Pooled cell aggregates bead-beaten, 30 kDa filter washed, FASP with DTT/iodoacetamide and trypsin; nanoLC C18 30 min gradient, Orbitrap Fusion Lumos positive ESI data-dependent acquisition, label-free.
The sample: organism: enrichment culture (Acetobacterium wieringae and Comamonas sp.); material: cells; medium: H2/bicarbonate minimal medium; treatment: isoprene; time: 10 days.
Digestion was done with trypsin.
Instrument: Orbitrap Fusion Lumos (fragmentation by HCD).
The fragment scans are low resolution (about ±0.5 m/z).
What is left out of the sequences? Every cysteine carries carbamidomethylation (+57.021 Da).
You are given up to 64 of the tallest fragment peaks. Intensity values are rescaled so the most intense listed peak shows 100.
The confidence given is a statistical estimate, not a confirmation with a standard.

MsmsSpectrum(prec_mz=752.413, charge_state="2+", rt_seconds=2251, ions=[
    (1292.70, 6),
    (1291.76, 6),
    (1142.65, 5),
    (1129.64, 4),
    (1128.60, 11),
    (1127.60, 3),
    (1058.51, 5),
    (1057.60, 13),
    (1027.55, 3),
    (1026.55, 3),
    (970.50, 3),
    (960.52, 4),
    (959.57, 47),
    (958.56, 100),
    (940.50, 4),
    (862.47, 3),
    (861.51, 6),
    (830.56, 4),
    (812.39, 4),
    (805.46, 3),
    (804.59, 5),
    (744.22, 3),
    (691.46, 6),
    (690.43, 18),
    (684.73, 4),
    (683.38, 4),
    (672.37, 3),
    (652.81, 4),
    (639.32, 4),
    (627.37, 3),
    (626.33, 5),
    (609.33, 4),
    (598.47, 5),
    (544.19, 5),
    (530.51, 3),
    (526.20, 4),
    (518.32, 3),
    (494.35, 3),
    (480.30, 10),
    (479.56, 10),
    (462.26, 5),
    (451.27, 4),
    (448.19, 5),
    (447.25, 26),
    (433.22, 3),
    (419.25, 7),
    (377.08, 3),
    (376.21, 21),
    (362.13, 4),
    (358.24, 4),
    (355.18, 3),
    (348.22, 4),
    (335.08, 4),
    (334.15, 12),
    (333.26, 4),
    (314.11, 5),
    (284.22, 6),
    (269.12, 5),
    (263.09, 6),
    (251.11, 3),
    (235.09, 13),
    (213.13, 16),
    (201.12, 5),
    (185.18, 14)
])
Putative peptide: LVYAVPGNPLFGEK, 99%
Modified residues: none
Formula: C72H110N16O19
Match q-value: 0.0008
Precursor neutral mass: 1502.811 Da
Peak annotations: 333.26: y3, 480.30: y4, 690.43: y6, 804.59: y7, 861.51: y8, 958.56: y9, 479.56: y9^2, 1057.60: y10, 1128.60: y11, 1291.76: y12, 213.13: b2, 376.21: b3, 447.25: b4, 462.26: y4-H2O, 940.50: y9-H2O, 358.24: b3-H2O, 185.18: a2, 348.22: a3, 419.25: a4, 518.32: a5, 377.08: b3 isotope, 448.19: b4 isotope, 691.46: y6 isotope, 862.47: y8 isotope, 959.57: y9 isotope, 1058.51: y10 isotope, 1129.64: y11 isotope